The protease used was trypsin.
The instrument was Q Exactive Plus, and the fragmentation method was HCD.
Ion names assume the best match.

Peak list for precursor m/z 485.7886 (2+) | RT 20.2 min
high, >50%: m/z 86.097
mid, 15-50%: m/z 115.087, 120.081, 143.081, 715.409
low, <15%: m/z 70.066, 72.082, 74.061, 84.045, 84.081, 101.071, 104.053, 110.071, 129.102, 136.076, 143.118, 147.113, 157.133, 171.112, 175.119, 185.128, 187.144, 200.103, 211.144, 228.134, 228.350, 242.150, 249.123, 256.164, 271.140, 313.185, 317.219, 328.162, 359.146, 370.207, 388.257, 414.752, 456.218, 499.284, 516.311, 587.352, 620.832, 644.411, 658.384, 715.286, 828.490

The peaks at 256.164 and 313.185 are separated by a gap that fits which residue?
The spacing of 57.021 matches glycine (G), whose residue mass is 57.021.

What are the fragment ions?
y1 = 147.113; y3 = 317.219; y4 = 388.257; y5 = 516.311; y6 = 587.352; y7 = 658.384; y8 = 715.409; y9 = 828.490; y9^2+ = 414.752; b2 = 143.081; b3 = 256.164; b4 = 313.185; y1-18 = 129.102; y5-17 = 499.284; a2 = 115.087; int. LG-28 = 143.118; int. AL-28 = 157.133; int. LG = 171.112; int. AL = 185.128; int. AQ = 200.103; int. ALG = 242.150; int. AAQ = 271.140; int. GAAQ = 328.162; int. QAGL = 370.207; immonium Q-17 = 84.045; immonium K-17 = 84.081; immonium L/I = 86.097; immonium Q = 101.071

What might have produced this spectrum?
AALGAAQAGLK - 99%

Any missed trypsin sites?
No site was missed.